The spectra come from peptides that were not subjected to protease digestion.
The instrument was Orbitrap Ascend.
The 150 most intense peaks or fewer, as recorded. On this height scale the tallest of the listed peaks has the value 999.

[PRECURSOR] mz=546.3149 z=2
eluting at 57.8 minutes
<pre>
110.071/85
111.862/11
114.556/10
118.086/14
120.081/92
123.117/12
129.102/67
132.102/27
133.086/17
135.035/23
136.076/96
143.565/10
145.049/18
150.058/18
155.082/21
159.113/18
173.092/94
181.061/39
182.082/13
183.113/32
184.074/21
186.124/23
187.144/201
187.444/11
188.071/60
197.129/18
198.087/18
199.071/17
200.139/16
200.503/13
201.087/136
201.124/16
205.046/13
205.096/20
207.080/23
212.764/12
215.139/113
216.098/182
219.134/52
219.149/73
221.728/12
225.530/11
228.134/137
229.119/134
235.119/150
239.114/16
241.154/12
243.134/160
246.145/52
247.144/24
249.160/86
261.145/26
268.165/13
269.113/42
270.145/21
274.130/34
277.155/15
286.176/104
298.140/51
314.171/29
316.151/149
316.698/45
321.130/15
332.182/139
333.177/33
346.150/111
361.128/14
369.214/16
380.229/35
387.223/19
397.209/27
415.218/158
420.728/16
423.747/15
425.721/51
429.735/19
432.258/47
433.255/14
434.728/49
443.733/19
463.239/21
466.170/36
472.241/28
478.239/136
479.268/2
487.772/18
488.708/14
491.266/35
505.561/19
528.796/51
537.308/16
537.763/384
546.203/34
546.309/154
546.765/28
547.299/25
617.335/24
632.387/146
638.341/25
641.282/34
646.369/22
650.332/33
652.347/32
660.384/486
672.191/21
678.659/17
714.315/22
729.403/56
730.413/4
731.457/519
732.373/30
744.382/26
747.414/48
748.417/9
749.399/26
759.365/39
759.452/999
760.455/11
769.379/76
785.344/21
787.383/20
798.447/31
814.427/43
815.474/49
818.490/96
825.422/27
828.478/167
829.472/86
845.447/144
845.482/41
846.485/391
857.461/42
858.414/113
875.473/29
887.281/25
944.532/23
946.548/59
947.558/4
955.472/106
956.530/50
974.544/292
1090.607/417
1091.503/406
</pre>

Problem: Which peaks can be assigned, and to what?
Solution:
118.086	y(1) +V
246.145	y(2) +Q
333.177	y(3) +S
815.474	y(8)
277.155	b(2) +YI
433.255	b(3) +R
660.384	b(6) +GGI
759.452	b(7) +V
380.229	b(7)^2+
846.485	b(8) +S
423.747	b(8)^2+
974.544	b(9) +Q
487.772	b(9)^2+
228.134	y(2)-18
229.119	y(2)-17
316.151	y(3)-17
415.218	y(4)-17
798.447	y(8)-17
828.478	b(8)-18
956.530	b(9)-18
249.160	a(2)
632.387	a(6)
731.457	a(7)
818.490	a(8)
946.548	a(9)
537.308	p-18^2+
136.076	Y immonium
760.455	b(7) M+1
947.558	a(9) M+1

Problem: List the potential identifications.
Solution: YIRGGIVSQV [near certain, 99%]

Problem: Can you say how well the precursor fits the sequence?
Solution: The expected m/z is 546.3140, making the error +1.6 ppm.

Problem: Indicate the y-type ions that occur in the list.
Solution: y1, y2, y3 and y8.

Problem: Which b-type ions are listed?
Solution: b2, b3, b6, b7, b8 and b9.